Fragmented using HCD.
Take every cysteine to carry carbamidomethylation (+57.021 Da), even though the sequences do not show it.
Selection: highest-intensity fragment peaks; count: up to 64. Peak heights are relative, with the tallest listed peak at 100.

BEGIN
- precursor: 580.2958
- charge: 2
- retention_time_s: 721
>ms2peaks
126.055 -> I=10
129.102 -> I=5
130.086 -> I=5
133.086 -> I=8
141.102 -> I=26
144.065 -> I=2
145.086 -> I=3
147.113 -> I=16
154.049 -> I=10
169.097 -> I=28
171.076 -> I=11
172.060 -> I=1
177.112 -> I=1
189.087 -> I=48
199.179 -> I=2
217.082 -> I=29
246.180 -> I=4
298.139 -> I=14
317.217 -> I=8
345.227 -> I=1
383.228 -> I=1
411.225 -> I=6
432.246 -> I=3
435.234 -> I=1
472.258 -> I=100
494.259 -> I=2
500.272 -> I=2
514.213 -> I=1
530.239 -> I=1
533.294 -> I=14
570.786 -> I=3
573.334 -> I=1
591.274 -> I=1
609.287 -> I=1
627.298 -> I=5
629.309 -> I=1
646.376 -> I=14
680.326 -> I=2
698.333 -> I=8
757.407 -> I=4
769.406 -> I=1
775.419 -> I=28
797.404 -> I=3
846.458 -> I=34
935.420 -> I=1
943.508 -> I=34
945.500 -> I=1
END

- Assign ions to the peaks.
  129.102 (y1-H2O+) | 130.086 (y1-NH3+) | 141.102 (int(PA-CO)) | 147.113 (y1+) | 169.097 (int(PA)) | 189.087 (a2+) | 217.082 (b2+) | 246.180 (y2+) | 298.139 (int(EPA)) | 317.217 (y3+) | 411.225 (int(PAEL)) | 432.246 (y4+) | 472.258 (y9++) | 514.213 (b5+) | 533.294 (y5+) | 609.287 (b6-H2O+) | 627.298 (b6+) | 646.376 (y6+) | 757.407 (y7-H2O+) | 775.419 (y7+) | 846.458 (y8+) | 943.508 (y9+)

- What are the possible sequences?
  SEPAELTDAVK - 99%

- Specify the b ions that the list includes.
  b2, b5 and b6.

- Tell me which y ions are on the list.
  y1, y2, y3, y4, y5, y6, y7, y8 and y9.

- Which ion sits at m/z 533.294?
  The peak at m/z 533.294 belongs to y5+, i.e. the last 5 residues (TDAVK), charge 1+.